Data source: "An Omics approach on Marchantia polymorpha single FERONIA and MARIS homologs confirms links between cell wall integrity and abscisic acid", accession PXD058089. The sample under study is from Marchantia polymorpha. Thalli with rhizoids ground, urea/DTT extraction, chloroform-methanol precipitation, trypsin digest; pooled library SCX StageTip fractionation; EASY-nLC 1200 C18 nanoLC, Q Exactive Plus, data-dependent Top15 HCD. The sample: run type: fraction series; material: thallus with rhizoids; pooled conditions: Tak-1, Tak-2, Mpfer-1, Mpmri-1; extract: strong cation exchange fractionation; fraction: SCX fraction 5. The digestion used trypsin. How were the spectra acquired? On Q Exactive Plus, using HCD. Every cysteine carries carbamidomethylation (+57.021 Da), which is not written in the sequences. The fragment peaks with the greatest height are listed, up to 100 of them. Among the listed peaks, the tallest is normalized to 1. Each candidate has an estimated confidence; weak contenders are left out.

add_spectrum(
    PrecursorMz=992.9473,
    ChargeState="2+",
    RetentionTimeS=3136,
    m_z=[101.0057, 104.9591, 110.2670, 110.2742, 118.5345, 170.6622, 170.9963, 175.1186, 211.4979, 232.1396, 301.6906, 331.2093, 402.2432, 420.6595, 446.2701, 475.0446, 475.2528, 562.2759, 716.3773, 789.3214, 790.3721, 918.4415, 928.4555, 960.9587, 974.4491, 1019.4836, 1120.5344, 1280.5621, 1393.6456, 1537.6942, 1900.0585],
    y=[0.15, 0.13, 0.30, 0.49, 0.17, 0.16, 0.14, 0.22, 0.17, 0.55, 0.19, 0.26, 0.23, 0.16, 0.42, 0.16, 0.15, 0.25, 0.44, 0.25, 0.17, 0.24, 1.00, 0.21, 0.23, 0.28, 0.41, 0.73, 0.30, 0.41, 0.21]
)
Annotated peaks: 175.1186 = y1+ | 232.1396 = y2+ | 331.2093 = y3+ | 402.2432 = y4+ | 562.2759 = y5+ | 790.3721 = y7+ | 918.4415 = y8+ | 1019.4836 = y9+ | 1120.5344 = y10+ | 1280.5621 = y11+ | 1393.6456 = y12+ | 1537.6942 = y14+
Best match: VGM(ox)GSGSICTTQEVCAVGR (high, 99%)
Modifications: oxidation on M3 | Calculated mass: 1983.8812 Da | Error: -0.6 ppm | Share of listed intensity explained: 44% | Bonds covered: 12 of 18 | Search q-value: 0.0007 | From protein: Inosine-5'-monophosphate dehydrogenase (AXG93_4201s1090, A0A176WAX8) | Protein positions: 318-336 | Precursor neutral mass: 1983.880 Da